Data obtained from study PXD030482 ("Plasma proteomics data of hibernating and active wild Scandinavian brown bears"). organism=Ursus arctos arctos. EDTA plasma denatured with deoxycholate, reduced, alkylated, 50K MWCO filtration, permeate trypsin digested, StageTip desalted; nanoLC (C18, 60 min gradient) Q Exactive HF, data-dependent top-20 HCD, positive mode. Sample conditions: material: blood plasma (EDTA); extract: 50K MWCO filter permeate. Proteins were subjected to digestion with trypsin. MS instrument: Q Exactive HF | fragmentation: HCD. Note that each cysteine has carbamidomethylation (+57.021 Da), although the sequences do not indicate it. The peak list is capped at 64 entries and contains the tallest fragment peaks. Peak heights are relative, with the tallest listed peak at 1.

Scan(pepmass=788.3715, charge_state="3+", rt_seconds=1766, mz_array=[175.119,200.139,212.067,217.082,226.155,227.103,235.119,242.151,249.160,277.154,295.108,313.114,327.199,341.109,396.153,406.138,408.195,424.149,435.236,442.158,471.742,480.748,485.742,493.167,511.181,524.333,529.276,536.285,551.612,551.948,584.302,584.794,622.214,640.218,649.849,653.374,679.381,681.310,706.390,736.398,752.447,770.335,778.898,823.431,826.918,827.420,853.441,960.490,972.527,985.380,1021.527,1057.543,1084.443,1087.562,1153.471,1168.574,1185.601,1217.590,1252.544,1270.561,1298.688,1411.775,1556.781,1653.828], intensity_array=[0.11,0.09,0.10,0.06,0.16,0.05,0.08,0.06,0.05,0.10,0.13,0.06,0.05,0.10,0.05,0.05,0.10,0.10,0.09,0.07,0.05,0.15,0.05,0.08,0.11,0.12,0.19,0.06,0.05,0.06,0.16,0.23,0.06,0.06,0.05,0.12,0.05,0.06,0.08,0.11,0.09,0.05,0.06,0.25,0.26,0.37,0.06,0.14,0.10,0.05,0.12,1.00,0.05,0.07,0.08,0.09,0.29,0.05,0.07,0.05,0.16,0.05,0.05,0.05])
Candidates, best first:
#1 N[Ammonia-loss]GGETSEMYLIQPHSSITPYR	70%
Annotated peaks:
175.119,y1
435.236,y3
536.285,y4
736.398,y6
823.431,y7
960.490,y8
480.748,y8 2+
1057.543,y9
529.276,y9 2+
1185.601,y10
1298.688,y11
649.849,y11 2+
1411.775,y12
706.390,y12 2+
853.441,y14 2+
212.067,b3
341.109,b4
442.158,b5
471.742,y8-H2O 2+
1168.574,y10-NH3
584.302,y10-H2O 2+
584.794,y10-NH3 2+
424.149,b5-H2O
511.181,b6-H2O
640.218,b7-H2O
313.114,a4
217.082,SE internal
235.119,PH internal
242.151,IQ internal
249.160,YL-CO internal
277.154,YL internal
408.195,MYL internal